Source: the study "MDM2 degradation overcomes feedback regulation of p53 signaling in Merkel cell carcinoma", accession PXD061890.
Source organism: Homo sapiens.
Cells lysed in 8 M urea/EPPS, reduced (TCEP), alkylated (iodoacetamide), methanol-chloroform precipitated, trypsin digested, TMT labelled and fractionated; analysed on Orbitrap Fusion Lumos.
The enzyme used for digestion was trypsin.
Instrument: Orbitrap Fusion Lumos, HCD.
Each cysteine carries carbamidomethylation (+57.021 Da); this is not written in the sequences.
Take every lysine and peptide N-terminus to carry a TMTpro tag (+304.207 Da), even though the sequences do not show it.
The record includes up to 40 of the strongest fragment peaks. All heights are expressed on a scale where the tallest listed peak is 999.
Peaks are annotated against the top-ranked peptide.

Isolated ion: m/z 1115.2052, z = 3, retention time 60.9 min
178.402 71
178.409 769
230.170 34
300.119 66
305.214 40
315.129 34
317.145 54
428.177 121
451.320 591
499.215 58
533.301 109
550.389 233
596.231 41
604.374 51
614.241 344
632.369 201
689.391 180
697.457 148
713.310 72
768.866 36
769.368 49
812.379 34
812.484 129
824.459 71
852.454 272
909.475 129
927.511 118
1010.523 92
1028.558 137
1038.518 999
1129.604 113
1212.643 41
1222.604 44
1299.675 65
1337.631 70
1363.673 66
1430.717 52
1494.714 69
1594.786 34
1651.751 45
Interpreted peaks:
m/z 451.320: y1
m/z 550.389: y2
m/z 697.457: y3
m/z 812.484: y4
m/z 927.511: y5
m/z 1028.558: y6
m/z 1129.604: y7
m/z 1363.673: y9
m/z 1494.714: y10
m/z 533.301: b3
m/z 632.369: b4
m/z 689.391: b5
m/z 852.454: b6
m/z 909.475: b7
m/z 1038.518: b8
m/z 1222.604: b10
m/z 1337.631: b11
m/z 1651.751: b14
m/z 1212.643: y8-CH4SO
m/z 1299.675: y9-CH4SO
m/z 1430.717: y10-CH4SO
m/z 604.374: a4
m/z 824.459: a6
m/z 1010.523: a8
m/z 300.119: internal PSD
m/z 315.129: internal DQA
m/z 428.177: internal PSDQ
m/z 499.215: internal PSDQA
m/z 614.241: internal PSDQAD
m/z 305.214: intact tag
Sequence: GGNVGYGEPSDQADVVMSM[Oxidation]TTDDFVK
Assignment confidence: 0.95
Elemental formula: C130[13C]14H225N31[15N]4O51S2 | Calculated monoisotopic mass: 3342.5881 Da | Error: +1.7 ppm | Intensity explained: 80% | Backbone bonds with an ion: 18 of 25 | Taxon: Homo sapiens | Observed mass: 3342.594 Da | Order not shown by the fragments: G1-N3, P9-S10, Q12-D14, S18-M19